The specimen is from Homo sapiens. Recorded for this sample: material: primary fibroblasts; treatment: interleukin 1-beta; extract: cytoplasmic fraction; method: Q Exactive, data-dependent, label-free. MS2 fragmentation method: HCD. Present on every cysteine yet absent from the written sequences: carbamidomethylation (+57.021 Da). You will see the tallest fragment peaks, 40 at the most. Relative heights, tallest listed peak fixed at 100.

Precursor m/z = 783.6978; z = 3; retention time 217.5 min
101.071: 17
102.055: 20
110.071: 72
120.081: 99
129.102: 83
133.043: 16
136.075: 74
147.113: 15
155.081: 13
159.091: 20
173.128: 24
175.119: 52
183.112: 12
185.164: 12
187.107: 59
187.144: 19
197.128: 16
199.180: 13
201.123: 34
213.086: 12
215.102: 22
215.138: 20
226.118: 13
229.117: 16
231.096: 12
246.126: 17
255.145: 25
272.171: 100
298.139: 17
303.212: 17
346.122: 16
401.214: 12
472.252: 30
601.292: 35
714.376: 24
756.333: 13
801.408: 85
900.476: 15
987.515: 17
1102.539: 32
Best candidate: DVTEDTLAECIDSVSLEAEPR (0.99)
PTMs: only the fixed ones
Monoisotopic mass: 2348.0690 Da
Source protein: Protein NOXP20 (FAM114A1, Q8IWE2)
Position in protein: 85-105
Neutral mass: 2348.072 Da
Order taken from the database: D1-V2, T3-I11
Labelled peaks: y1 = 175.119, y2 = 272.171, y3 = 401.214, y4 = 472.252, y5 = 601.292, y6 = 714.376, y7 = 801.408, y8 = 900.476, y9 = 987.515, y10 = 1102.539, b2 = 215.102, y2-17 = 255.145, b3-18 = 298.139, b7-18 = 756.333, a2 = 187.107, int VT-28 = 173.128, int VT-18 = 183.112, int TL-28 = 187.144, int TL-18 = 197.128, int VT = 201.123, int TE-18 = 213.086, int TL = 215.138, int ID = 229.117, int TE = 231.096, int TED = 346.122, imm(E) = 102.055, imm(C(cam)) = 133.043